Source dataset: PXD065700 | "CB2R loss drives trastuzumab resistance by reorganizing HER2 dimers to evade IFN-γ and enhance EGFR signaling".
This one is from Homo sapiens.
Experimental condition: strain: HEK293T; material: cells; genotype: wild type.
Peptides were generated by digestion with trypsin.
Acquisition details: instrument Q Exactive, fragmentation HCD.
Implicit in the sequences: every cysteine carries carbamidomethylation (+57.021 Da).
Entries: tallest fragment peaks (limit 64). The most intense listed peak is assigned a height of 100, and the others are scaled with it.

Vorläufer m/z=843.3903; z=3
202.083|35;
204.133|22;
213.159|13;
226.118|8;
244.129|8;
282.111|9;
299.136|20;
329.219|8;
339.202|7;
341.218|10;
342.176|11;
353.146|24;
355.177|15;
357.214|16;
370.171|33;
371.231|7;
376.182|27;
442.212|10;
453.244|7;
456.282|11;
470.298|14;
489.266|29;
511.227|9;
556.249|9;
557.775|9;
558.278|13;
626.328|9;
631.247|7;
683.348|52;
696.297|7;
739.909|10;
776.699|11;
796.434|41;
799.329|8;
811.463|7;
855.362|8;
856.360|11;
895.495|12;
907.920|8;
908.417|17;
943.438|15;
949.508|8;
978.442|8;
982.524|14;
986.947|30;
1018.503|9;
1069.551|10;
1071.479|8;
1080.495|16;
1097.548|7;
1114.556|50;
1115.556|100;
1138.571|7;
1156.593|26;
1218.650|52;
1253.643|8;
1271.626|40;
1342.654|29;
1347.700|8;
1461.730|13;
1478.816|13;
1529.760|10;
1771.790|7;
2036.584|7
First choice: SNPAWSAGGGDWADSSSVLGHLGDGK, probability 0.99
Elemental formula: C108H158N32O39
Mass error: +5.0 ppm
Precursor neutral mass: 2527.149 Da
Peak assignments: b2 202.083, y2 204.133, int VL 213.159, b3-NH3 282.111, b3 299.136, y7 2+ 342.176, b4-NH3 353.146, int PAW 355.177, int SVLG 357.214, b4 370.171, y4 376.182, y5 489.266, b5 556.249, y6 626.328, y7 683.348, b7-H2O 696.297, y8 796.434, y9 895.495, y19 2+ 907.920, y19 2+ iso1 908.417, y20 2+ 943.438, y21-NH3 2+ 978.442, y10 982.524, y21 2+ 986.947, y11 1069.551, y22-NH3 2+ 1071.479, y12-H2O 1138.571, y12 1156.593, y13 1271.626, y14 1342.654